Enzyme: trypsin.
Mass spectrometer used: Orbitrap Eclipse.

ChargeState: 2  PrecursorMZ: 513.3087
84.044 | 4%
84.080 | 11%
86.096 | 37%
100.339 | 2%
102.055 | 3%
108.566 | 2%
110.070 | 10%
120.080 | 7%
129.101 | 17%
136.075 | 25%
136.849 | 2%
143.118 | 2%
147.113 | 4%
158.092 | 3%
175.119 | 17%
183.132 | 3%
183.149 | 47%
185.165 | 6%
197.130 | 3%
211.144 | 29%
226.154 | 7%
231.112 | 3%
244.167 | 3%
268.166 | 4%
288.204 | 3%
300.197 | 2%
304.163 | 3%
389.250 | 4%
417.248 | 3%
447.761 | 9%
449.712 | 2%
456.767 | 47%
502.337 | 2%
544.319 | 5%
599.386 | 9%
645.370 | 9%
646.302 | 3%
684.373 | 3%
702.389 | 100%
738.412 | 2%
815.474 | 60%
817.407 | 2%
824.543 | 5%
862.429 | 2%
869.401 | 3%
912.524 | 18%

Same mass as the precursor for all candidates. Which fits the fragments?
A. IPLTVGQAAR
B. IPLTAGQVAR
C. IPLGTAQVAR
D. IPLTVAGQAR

Option C, IPLGTAQVAR.

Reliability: 99%
Labelled peaks:
84.044,immonium Q-NH3
86.096,immonium L/I
158.092,y1-NH3
175.119,y1
183.149,a2
211.144,b2
268.166,internal-PLG
447.761,y9-H2O++
456.767,y9++
544.319,y5
645.370,y6
684.373,y7-H2O
702.389,y7
815.474,y8
912.524,y9